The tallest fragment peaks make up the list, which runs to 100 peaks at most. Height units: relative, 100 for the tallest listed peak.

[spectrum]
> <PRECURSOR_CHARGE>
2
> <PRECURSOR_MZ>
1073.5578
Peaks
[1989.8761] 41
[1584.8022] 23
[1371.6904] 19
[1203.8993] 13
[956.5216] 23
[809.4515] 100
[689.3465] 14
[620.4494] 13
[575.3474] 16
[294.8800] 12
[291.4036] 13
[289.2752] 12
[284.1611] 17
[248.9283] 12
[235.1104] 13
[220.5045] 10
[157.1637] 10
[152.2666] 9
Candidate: LTSFLDVEDAVFPHLTDVK
Certainty: possible, 60%
Neutral mass: 2145.101 Da
Interpreted peaks: 284.1611 [b3-H2O] | 575.3474 [y5] | 809.4515 [y7] | 956.5216 [y8] | 1584.8022 [y14]

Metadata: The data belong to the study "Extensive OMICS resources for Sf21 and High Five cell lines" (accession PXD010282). Species listed for the study: Spodoptera frugiperda and Trichoplusia ni. enzyme=trypsin. Multiply charged fragments may be listed at their singly charged m/z, since the data were charge-deconvoluted.